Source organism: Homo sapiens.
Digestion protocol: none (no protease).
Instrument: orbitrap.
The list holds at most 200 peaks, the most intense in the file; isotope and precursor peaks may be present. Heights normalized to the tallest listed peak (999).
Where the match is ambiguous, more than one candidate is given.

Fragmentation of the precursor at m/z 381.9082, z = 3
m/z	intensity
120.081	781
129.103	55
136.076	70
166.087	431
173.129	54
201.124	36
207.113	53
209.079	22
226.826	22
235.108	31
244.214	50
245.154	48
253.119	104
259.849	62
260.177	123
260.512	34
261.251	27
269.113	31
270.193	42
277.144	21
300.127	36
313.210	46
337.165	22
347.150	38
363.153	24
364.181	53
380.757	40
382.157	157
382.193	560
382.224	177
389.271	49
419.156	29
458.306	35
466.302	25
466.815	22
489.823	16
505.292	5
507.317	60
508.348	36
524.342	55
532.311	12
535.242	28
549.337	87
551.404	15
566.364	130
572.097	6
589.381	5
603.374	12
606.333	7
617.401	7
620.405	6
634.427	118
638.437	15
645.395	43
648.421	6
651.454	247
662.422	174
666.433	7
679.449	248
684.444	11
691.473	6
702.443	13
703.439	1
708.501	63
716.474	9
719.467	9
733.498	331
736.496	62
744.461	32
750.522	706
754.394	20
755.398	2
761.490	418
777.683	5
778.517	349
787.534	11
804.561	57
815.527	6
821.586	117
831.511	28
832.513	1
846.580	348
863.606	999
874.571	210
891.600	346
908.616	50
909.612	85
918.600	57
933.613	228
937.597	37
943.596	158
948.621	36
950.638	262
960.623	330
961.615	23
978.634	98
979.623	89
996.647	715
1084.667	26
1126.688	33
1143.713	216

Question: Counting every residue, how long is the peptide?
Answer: Length: 9 residues.

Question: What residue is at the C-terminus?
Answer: F (phenylalanine).

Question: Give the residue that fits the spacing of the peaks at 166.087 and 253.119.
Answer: The peaks are 87.032 apart, matching serine (S) with residue mass 87.032.

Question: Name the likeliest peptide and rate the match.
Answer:
  RRPRLVLSF, 99%

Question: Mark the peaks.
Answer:
- 166.087: y1
- 253.119: y2
- 831.511: y7
- 313.210: b2
- 566.364: b4
- 679.449: b5
- 778.517: b6
- 891.600: b7
- 978.634: b8
- 489.823: b8²⁺
- 235.108: y2-H2O
- 549.337: b4-NH3
- 662.422: b5-NH3
- 761.490: b6-NH3
- 874.571: b7-NH3
- 960.623: b8-H2O
- 651.454: a5
- 750.522: a6
- 863.606: a7
- 950.638: a8
- 1143.713: p
- 666.433: int(PRLVLS)
- 120.081: immonium F
- 832.513: y7 13C

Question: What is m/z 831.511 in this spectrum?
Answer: The ion y7 accounts for m/z 831.511: the last 7 residues (PRLVLSF), charge 1+.